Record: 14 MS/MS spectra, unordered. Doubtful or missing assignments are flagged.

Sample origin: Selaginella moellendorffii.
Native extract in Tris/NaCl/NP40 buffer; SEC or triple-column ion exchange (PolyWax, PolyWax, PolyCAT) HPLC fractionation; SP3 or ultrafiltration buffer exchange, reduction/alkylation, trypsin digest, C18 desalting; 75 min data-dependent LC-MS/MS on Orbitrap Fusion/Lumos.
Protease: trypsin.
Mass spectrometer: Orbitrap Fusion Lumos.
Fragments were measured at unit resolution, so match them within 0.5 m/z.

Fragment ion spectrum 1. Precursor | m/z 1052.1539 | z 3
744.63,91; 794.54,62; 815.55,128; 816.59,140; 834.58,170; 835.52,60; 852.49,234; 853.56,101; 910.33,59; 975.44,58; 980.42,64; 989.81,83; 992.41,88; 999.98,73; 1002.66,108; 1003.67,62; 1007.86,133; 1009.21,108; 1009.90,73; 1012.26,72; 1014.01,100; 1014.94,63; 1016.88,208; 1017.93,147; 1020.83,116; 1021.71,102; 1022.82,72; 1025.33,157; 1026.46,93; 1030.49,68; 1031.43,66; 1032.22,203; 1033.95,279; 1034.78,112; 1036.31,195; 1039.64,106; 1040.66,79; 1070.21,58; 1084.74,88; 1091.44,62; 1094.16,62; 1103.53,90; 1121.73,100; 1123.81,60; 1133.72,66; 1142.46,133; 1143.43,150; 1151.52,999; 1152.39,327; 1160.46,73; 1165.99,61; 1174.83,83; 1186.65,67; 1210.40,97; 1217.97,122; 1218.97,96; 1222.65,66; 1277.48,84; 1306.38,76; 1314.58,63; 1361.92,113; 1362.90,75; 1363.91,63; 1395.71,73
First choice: SASFGDESAPATPTGAASSVGSPSSMAGSPGTTPK selected as M+2
Posterior probability: 0.90
PTMs: none | Matched intensity: 37% | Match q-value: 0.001
Identified fragments: 744.63 is y8, 815.55 is y9, 834.58 is b9-H2O, 835.52 is b9-H2O 13C, 852.49 is b9, 1002.66 is b11-H2O, 1003.67 is b11-H2O 13C, 1016.88 is y23++, 1020.83 is b11, 1121.73 is b12, 1151.52 is y26++, 1217.97 is y13, 1218.97 is y13 13C, 1277.48 is b29++, 1361.92 is y15, 1362.90 is y15 13C

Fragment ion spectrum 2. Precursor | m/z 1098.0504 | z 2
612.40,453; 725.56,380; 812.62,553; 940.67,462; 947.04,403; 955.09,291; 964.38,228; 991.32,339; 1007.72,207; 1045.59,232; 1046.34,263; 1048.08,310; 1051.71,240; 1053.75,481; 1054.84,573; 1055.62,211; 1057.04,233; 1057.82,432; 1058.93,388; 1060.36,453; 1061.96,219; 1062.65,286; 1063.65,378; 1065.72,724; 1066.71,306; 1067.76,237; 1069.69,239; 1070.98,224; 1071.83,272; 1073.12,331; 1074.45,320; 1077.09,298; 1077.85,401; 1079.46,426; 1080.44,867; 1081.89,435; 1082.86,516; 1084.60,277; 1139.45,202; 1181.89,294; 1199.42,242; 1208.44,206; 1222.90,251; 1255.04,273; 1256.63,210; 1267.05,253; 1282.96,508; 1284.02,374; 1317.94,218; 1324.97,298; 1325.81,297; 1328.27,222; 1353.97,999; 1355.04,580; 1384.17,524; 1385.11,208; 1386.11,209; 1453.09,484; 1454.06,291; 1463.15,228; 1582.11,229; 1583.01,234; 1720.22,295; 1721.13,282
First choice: NVAQAEEVATQIQSLHGQDR selected as M+1
Posterior probability: 0.99
PTMs: none | Matched intensity: 33% | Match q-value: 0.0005
Identified fragments: 612.40 is y5, 725.56 is y6, 812.62 is y7, 940.67 is y8, 991.32 is y18++, 1053.75 is y9, 1181.89 is y10, 1255.04 is b12, 1282.96 is y11, 1284.02 is y11 13C, 1353.97 is y12, 1355.04 is y12 13C, 1453.09 is y13, 1454.06 is y13 13C, 1582.11 is y14, 1720.22 is b16, 1721.13 is b16 13C

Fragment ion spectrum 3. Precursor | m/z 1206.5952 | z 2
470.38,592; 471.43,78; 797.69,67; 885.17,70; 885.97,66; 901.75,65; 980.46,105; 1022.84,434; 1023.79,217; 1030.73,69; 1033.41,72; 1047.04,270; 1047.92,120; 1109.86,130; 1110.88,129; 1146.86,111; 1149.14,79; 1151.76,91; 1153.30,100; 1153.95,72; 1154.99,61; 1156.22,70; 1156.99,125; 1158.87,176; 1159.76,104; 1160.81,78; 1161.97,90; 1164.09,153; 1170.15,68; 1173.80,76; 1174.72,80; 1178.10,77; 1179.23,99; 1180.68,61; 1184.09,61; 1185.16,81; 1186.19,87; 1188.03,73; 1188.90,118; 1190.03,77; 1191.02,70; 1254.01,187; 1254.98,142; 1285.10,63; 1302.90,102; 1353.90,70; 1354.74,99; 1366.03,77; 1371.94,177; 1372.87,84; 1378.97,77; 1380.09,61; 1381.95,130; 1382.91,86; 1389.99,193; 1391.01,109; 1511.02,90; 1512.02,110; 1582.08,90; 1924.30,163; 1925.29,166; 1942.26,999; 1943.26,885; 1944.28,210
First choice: DQVMQDLAEQGSSPGATLIPPEK selected as M+1
Posterior probability: 0.90
PTMs: none | Matched intensity: 59% | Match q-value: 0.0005
Identified fragments: 470.38 is y4, 471.43 is y4 13C, 797.69 is y7, 901.75 is b8, 1022.84 is y10, 1023.79 is y10 13C, 1030.73 is b9, 1109.86 is y11, 1158.87 is b10, 1159.76 is b10 13C, 1254.01 is y13, 1254.98 is y13 13C, 1302.90 is b12, 1371.94 is b13-H2O, 1381.95 is y14, 1382.91 is y14 13C, 1389.99 is b13, 1391.01 is b13 13C, 1511.02 is y15, 1582.08 is y16, 1924.30 is b19-H2O, 1925.29 is b19-H2O 13C, 1942.26 is b19, 1943.26 is b19 13C

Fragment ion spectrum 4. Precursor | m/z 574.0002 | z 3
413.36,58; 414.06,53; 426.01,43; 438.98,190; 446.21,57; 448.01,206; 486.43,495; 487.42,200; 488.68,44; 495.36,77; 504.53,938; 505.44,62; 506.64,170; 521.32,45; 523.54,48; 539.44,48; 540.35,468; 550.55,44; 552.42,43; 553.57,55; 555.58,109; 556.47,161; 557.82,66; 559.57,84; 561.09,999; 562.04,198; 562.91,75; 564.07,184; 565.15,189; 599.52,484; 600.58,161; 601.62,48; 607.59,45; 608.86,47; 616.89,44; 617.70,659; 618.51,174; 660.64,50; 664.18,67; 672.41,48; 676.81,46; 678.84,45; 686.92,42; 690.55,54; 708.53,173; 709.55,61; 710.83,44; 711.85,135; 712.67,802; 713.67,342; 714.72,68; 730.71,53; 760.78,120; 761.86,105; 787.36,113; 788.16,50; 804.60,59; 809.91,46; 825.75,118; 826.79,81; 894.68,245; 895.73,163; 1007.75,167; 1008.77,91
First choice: HNLELTWLILPELK selected as M+1
Posterior probability: 0.98
PTMs: none | Matched intensity: 67% | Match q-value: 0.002
Identified fragments: 438.98 is b7-H2O++, 448.01 is b7++, 486.43 is y4, 487.42 is y4 13C, 504.53 is b8++, 506.64 is y8++, 561.09 is b9++, 599.52 is y5, 600.58 is y5 13C, 607.59 is b5, 617.70 is b10++, 690.55 is b6-H2O, 708.53 is b6, 709.55 is b6 13C, 712.67 is y6, 713.67 is y6 13C, 730.71 is b12++, 787.36 is b13++, 825.75 is y7, 826.79 is y7 13C, 894.68 is b7, 895.73 is b7 13C, 1007.75 is b8, 1008.77 is b8 13C

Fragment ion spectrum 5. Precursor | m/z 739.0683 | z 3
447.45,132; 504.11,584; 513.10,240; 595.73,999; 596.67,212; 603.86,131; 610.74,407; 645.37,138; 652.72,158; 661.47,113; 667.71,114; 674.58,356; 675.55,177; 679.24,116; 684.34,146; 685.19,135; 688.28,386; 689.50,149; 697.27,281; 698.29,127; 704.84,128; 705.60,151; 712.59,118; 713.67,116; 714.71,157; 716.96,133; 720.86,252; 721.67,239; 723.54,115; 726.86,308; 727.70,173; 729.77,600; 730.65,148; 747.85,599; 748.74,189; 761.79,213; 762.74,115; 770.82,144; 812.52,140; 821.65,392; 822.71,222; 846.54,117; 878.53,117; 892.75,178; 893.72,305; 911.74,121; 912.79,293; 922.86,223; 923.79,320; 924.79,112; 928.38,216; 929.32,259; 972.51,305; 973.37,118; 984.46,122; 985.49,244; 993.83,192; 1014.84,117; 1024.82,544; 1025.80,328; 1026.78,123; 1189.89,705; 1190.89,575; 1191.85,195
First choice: NRNPLSGATIPVTAFPFASPR selected as M+2
Posterior probability: 0.70
Identified fragments: 504.11 is b10-H2O++, 513.10 is b10++, 595.73 is y11++, 674.58 is y6, 675.55 is y6 13C, 688.28 is b14-H2O++, 697.27 is b14++, 761.79 is b15-H2O++, 770.82 is b15++, 821.65 is y7, 822.71 is y7 13C, 892.75 is y8 or b17++, 893.72 is b9-H2O, 911.74 is b9, 928.38 is b18++, 972.51 is y19++, 993.83 is y9, 1024.82 is b10, 1025.80 is b10 13C, 1189.89 is y11, 1190.89 is y11 13C

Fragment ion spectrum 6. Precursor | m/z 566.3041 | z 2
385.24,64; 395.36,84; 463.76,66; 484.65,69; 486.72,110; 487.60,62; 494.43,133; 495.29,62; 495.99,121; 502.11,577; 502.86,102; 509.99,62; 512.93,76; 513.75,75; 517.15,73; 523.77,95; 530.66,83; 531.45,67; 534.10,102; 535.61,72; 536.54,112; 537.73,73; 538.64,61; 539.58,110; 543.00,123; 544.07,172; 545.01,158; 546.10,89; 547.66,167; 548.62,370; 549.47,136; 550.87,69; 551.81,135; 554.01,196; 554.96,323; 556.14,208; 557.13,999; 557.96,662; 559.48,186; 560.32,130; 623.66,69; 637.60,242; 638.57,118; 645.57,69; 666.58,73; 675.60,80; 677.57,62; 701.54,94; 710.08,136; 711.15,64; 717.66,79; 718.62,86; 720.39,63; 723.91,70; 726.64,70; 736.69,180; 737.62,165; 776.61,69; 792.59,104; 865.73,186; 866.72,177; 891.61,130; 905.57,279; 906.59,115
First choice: AGHEVTLFTR selected as M+1
Posterior probability: 0.99
PTMs: none | Matched intensity: 30% | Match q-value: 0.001
Identified fragments: 395.36 is b4, 494.43 is b5, 502.11 is y8++, 530.66 is y9++, 536.54 is y4, 557.13 is precursor-H2O++, 637.60 is y5, 638.57 is y5 13C, 718.62 is y6-H2O, 736.69 is y6, 865.73 is y7

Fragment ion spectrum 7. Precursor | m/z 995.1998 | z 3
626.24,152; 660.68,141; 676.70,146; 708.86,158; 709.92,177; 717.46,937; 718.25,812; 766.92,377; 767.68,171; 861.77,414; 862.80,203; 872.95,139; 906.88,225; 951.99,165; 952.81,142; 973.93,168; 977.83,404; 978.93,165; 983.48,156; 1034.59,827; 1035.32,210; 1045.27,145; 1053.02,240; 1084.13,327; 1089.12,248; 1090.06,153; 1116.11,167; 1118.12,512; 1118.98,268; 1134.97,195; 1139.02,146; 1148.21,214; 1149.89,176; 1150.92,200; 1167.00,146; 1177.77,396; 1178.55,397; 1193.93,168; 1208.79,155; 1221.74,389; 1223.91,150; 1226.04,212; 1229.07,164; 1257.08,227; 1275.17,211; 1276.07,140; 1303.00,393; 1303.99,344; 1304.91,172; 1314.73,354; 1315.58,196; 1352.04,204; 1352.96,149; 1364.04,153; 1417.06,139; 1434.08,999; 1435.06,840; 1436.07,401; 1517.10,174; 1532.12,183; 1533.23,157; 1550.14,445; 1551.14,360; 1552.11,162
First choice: LGAIVTDHDSIAGLSVPINTM(ox)PVMVFIR selected as M+1
Posterior probability: 0.75
Identified fragments: 626.24 is b13++, 861.77 is y7, 862.80 is y7 13C, 1053.02 is b21-H2O++, 1150.92 is b23-H2O++, 1193.93 is b12, 1223.91 is y10, 1314.73 is y24++, 1364.04 is b14, 1417.06 is y12-NH3, 1434.08 is y12, 1435.06 is y12 13C, 1550.14 is b16, 1551.14 is b16 13C

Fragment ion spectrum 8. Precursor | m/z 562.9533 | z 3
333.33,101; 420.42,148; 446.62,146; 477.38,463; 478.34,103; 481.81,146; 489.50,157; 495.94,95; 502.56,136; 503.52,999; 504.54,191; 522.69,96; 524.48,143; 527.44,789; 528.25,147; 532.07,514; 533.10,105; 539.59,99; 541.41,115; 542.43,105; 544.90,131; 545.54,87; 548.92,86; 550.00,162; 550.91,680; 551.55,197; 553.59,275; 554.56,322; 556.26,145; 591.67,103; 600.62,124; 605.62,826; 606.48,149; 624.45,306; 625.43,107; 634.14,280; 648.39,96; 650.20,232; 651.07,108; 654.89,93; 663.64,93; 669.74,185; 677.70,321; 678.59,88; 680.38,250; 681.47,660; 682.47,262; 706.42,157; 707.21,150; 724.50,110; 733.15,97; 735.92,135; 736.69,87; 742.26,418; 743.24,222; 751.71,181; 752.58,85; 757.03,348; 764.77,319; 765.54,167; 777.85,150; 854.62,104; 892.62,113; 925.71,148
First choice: SPSHIAMPALGFGSGTR selected as M+1
Posterior probability: 0.99
PTMs: none | Matched intensity: 40% | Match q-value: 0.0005
Identified fragments: 333.33 is y3, 420.42 is y4, 477.38 is y5, 478.34 is y5 13C, 481.81 is y10++, 503.52 is b10++, 532.07 is b11++, 605.62 is b12++, 624.45 is y6, 625.43 is y6 13C, 634.14 is b13++, 677.70 is b14++, 681.47 is y7, 682.47 is y7 13C, 724.50 is b7, 751.71 is y15++, 892.62 is b9

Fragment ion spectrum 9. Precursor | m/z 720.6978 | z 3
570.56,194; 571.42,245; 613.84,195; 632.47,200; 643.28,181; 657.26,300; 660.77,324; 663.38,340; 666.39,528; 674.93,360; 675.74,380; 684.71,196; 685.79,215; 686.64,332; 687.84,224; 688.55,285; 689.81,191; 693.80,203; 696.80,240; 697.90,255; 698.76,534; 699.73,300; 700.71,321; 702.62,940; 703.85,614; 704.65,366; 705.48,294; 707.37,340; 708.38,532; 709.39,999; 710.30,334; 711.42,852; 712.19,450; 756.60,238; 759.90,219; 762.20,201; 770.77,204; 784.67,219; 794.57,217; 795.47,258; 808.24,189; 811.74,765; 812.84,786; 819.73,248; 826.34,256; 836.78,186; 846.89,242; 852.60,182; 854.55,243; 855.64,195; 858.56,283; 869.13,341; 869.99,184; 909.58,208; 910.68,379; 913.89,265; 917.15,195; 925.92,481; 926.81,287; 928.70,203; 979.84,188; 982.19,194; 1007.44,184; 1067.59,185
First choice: DGSVESLSTAGNMVIQFLYK selected as M+1
Posterior probability: 0.80
Identified fragments: 570.56 is y4, 674.93 is b14++, 688.55 is b7, 698.76 is y5, 699.73 is y5 13C, 811.74 is y6, 836.78 is y15++, 858.56 is b9-H2O, 869.13 is b17++, 910.68 is y7, 925.92 is b18++, 1007.44 is b19++

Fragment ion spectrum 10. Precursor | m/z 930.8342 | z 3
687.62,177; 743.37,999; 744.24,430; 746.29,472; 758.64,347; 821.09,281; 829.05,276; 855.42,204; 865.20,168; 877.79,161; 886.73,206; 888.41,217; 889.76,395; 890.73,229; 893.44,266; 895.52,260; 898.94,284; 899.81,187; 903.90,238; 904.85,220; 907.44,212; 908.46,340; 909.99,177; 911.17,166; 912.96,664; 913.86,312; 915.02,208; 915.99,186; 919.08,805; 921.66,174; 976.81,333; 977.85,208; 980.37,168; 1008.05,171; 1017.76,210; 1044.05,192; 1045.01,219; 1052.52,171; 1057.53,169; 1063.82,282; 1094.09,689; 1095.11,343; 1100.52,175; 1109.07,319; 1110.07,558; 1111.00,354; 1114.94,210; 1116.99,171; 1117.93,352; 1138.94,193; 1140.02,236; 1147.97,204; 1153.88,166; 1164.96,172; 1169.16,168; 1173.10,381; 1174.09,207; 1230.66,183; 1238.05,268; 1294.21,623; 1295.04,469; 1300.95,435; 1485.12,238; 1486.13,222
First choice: AVELVKPGM(ox)IVGLGTGSTSSMAIQELGK selected as M+1
Posterior probability: 0.75
Identified fragments: 687.62 is y6, 758.64 is y7, 855.42 is b18-H2O++, 889.76 is y8, 890.73 is y8 13C, 898.94 is b19-H2O++, 976.81 is y9, 977.85 is y9 13C, 1052.52 is b22++, 1063.82 is y10, 1109.07 is b23++, 1140.02 is y23++, 1153.88 is b11, 1164.96 is y11, 1173.10 is b24++

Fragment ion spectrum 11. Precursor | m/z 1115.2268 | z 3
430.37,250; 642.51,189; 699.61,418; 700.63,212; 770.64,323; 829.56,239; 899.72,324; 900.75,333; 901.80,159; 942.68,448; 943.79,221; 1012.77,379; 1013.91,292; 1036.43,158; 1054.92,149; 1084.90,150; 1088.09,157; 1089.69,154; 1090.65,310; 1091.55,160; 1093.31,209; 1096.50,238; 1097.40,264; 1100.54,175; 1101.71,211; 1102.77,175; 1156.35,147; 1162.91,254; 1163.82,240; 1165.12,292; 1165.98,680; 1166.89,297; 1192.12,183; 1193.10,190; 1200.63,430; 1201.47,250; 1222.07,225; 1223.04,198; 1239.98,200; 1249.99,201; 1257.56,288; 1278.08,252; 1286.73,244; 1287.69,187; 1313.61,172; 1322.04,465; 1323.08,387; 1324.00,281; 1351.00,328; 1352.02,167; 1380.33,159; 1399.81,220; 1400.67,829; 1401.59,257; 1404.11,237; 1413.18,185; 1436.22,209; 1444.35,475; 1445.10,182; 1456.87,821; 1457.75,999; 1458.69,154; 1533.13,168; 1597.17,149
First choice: ILASEWEIGYN(deam)AM(ox)TDVYENLLEAGVIDPAK selected as M+2
Posterior probability: 0.45
Alternative assignments: ILASEWEIGYNAM(ox)TDVYEN(deam)LLEAGVIDPAK selected as M+2, 0.40; ILASEWEIGYNAM(ox)TDVYENLLEAGVIDPAK selected as M+3, 0.05
Either deamidation, or the instrument picked a heavier isotope.
Identified fragments for the first candidate: 430.37 is y4, 642.51 is y6, 699.61 is y7, 770.64 is y8, 829.56 is b7, 899.72 is y9, 942.68 is b8, 943.79 is b8 13C, 1012.77 is y10, 1013.91 is y10 13C, 1090.65 is y20++, 1165.98 is b20++, 1200.63 is y22++, 1239.98 is y12, 1257.56 is y23++, 1286.73 is b22++, 1322.04 is y24++, 1351.00 is b24++, 1456.87 is b26++

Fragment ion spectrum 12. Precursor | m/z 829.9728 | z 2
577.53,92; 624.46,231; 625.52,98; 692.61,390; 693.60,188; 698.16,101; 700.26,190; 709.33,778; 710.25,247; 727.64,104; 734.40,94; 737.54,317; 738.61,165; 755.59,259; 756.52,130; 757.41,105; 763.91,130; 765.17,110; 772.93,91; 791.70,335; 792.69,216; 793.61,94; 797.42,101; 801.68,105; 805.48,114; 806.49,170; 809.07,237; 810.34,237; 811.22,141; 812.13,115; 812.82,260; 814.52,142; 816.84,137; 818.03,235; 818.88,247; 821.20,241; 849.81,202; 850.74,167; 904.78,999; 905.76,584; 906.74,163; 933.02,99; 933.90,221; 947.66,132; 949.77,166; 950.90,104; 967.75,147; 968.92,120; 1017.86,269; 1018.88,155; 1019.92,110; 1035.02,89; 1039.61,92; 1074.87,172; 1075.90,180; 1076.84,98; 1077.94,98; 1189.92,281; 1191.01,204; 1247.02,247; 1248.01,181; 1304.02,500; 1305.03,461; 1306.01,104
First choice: ELLGGN(deam)GILVDFLVAK
Posterior probability: 0.95
PTMs: deamidation on N6 | Matched intensity: 58% | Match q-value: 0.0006
Identified fragments: 577.53 is y5, 624.46 is b7-H2O, 692.61 is y6, 693.60 is y6 13C, 709.33 is y14++, 737.54 is b8-H2O, 755.59 is b8, 756.52 is b8 13C, 791.70 is y7, 792.69 is y7 13C, 821.20 is precursor-H2O++, 904.78 is y8, 905.76 is y8 13C, 949.77 is b10-H2O, 950.90 is b10-H2O 13C, 967.75 is b10, 1017.86 is y9, 1018.88 is y9 13C, 1074.87 is y10, 1189.92 is y11, 1191.01 is y11 13C, 1247.02 is y12, 1248.01 is y12 13C, 1304.02 is y13, 1305.03 is y13 13C

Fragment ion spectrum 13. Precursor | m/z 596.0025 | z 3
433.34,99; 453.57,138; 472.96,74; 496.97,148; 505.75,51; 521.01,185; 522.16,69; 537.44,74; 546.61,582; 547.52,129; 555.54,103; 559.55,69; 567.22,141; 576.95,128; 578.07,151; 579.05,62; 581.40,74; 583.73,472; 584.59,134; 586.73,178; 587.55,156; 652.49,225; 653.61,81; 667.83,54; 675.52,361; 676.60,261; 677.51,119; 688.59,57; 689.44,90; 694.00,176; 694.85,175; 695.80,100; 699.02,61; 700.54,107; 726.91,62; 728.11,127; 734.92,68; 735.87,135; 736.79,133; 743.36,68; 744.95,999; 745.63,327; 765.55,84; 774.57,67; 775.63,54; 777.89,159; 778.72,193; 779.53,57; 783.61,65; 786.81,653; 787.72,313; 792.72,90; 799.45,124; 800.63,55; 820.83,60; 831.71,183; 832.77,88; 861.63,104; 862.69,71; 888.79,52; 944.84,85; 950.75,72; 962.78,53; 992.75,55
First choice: VITPAGIISASVEIDNGK selected as M+2
Posterior probability: 0.99
PTMs: none | Matched intensity: 28% | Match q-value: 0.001
Identified fragments: 433.34 is y4, 453.57 is b10-H2O++, 546.61 is y5 or b12-H2O++, 555.54 is b12++, 567.22 is y11++, 652.49 is b7, 653.61 is b7 13C, 675.52 is y6, 765.55 is b8, 774.57 is y7, 786.81 is y16++, 861.63 is y8, 862.69 is y8 13C, 992.75 is b11-H2O

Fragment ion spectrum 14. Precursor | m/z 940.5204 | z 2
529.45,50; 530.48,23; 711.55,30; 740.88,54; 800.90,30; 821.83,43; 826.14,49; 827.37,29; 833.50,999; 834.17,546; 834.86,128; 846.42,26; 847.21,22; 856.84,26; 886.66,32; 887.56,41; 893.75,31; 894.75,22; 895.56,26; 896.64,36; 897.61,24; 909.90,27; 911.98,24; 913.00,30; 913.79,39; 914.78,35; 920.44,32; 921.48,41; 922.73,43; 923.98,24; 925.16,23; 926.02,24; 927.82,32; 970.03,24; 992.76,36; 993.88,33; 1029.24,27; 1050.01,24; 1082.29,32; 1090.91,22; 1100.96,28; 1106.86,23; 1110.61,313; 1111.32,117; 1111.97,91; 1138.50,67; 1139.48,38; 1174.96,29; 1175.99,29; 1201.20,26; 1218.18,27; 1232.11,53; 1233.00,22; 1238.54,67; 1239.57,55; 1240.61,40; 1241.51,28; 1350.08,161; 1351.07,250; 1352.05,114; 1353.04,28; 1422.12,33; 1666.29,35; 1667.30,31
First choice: NVPFAPFIVN(deam)YSGALLR selected as M+1
Posterior probability: 0.20
Alternative assignments: IYPTDLAGGAKYVRSLR, 0.10
Identified fragments for the first candidate: 833.50 is y15++, 886.66 is b8, 1100.96 is b10, 1106.86 is y10, 1351.07 is y12 or b12, 1422.12 is y13